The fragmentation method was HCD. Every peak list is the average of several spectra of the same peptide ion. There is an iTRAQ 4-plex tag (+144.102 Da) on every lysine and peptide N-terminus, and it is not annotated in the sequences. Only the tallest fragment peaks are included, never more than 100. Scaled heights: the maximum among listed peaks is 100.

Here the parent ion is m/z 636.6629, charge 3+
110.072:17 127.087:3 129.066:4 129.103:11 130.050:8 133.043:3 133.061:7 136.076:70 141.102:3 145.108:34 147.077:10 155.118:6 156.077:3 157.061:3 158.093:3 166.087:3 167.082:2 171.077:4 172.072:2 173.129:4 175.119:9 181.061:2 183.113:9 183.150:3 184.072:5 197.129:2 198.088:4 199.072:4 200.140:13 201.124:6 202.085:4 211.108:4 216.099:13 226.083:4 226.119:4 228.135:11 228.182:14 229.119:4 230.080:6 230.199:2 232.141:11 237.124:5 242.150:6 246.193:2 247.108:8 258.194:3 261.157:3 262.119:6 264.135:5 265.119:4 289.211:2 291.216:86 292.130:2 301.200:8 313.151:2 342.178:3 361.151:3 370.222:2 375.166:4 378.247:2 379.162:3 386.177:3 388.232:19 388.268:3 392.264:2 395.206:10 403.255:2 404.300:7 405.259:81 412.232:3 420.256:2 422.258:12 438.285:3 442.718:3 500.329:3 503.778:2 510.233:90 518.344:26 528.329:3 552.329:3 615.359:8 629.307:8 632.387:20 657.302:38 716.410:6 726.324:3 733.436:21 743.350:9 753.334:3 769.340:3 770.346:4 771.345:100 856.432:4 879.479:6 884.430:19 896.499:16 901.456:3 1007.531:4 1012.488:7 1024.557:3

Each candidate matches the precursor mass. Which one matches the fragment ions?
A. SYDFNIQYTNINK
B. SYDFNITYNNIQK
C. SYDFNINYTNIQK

Pick A, SYDFNIQYTNINK. Count of matched b and y ions: 14 for A, 8 for B and 8 for C.

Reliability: secure, 99%
Ion assignments: imm Y = 136.08 | cleaved tag = 145.11 | internal-TN-H2O = 198.09 | internal-NI-CO = 200.14 | internal-TN = 216.10 | internal-NI = 228.14 | b1 = 232.14 | internal-YT-CO = 237.12 | internal-IQ = 242.15 | internal-YT-H2O = 247.11 | internal-FN = 262.12 | internal-QY-CO = 264.14 | internal-YT = 265.12 | y1 = 291.22 | internal-QY = 292.13 | internal-NIN = 342.18 | internal-YTN-H2O = 361.15 | internal-YTN = 379.16 | y2-NH3 = 388.23 | b2 = 395.21 | y2 = 405.26 | y3-H2O = 500.33 | y7-H2O^2+ = 503.78 | b3 = 510.23 | y3 = 518.34 | y4-NH3 = 615.36 | a4 = 629.31 | y4 = 632.39 | b4 = 657.30 | y5-NH3 = 716.41 | y5 = 733.44 | a5 = 743.35 | b5-H2O = 753.33 | b5 = 771.35 | a6 = 856.43 | y6-NH3 = 879.48 | b6 = 884.43 | y6 = 896.50 | y7-NH3 = 1007.53 | b7 = 1012.49 | y7 = 1024.56